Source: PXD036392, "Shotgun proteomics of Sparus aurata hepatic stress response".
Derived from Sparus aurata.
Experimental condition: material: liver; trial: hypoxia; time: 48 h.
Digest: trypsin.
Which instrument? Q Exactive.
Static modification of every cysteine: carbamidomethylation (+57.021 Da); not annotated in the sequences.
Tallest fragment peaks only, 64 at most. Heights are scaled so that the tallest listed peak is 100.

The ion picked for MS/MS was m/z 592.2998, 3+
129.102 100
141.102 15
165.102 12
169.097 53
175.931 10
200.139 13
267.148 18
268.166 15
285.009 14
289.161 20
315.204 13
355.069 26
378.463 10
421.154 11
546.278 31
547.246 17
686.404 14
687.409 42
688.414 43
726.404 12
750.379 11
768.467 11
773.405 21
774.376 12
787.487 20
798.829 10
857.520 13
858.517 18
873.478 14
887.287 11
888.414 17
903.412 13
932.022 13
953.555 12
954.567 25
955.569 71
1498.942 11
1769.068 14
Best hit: RFQNINVENIEENR
Confidence: high
Mods: none; Chemical formula: C74H119N25O26; Calculated monoisotopic mass: 1773.8758 Da; Share of listed intensity explained: 14%; Protein: Fructose-bisphosphate aldolase B (aldob, P53447); Measured neutral mass: 1773.878 Da; Order taken from the database: R1-N4, I5-N6, N9-I10, N13-R14
Matched peaks: {"y2": 289.161, "b4": 546.278, "y4": 547.246, "b6": 773.405, "y6": 774.376, "y7": 903.412}